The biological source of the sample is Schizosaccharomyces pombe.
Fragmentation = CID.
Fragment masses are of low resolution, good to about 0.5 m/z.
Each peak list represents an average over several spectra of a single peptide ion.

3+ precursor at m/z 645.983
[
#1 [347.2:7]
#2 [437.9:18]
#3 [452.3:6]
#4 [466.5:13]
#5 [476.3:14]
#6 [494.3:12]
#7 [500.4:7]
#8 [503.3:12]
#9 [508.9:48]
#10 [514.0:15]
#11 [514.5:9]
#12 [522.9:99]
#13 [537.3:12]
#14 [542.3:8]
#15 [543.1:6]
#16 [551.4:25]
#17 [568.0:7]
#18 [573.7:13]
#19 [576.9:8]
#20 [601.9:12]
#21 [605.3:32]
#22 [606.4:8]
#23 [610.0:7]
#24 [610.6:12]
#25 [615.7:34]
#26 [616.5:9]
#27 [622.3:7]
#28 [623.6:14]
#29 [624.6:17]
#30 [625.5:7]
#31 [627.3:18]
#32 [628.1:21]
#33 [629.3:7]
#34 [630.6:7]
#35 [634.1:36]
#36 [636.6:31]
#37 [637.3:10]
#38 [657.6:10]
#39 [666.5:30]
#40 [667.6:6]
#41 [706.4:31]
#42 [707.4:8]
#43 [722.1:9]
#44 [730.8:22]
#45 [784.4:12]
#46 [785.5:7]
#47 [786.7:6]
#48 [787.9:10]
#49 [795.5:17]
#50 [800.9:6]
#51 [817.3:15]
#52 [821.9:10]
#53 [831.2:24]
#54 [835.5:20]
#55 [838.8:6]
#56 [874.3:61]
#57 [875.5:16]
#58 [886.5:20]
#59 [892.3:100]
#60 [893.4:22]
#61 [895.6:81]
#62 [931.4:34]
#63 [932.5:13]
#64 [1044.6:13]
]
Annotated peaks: 347.2 [y3 +AEK]; 476.3 [y4 +E]; 605.3 [y5 +E]; 706.4 [y6 +T]; 835.5 [y7 +E]; 892.3 [y8 +G]; 503.3 [y9^2 +L]; 576.9 [y10^2 +F]; 784.4 [b7]; 931.4 [b8 +F]; 466.5 [b8^2]; 1044.6 [b9 +L]; 522.9 [b9^2]; 551.4 [b10^2 +G]; 615.7 [b11^2 +E]; 666.5 [b12^2 +T]; 730.8 [b13^2 +E]; 795.5 [b14^2 +E]; 831.2 [b15^2 +A]; 895.6 [b16^2 +E]; 817.3 [y7-H2O]; 568.0 [y10-H2O^2]; 637.3 [b6-H2O]; 514.0 [b9-H2O^2]; 722.1 [b13-H2O^2]; 886.5 [b16-H2O^2]; 606.4 [y5 13C]; 707.4 [y6 13C]; 785.5 [b7 13C]; 893.4 [y8 13C]; 932.5 [b8 13C]
Interpretation: SLHFVAEFLGETEEAEK
Confidence in the match: secure
Next best: n/a
Modifications: none
Monoisotopic mass: 1934.9262 Da
Explained intensity: 62%
Order not shown by the fragments: S1-E7